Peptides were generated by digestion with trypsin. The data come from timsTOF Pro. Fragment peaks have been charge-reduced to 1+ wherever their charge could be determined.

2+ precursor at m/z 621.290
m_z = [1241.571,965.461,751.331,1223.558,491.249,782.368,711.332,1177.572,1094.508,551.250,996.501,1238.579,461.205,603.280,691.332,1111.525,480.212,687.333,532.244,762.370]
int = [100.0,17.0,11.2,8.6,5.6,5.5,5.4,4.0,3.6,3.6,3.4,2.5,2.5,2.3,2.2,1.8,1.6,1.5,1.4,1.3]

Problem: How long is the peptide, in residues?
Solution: 10 residues.

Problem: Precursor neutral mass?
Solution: 1240.565 Da, obtained as 2 × (m/z − 1.00728).

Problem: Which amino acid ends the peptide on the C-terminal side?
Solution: K (lysine).

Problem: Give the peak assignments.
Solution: y4 (480.212), b3 (491.249), y5 (551.250), y7-CH4SO (687.333), b5 (691.332), y7 (751.331), b6 (762.370), y8 (965.461), y9 (1094.508), precursor (1241.571)

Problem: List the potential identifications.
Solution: FEK(hib)EAAEM(ox)GK (confidence 0.90)

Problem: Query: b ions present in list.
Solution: b3, b5 and b6.

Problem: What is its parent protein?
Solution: Elongation factor 1-alpha 1 (Eef1a1, P10126), residues 42 to 51; it is shared, with other genes numbering 1.

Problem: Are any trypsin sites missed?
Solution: No, none.

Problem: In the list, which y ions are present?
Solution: y4, y5, y7, y8 and y9.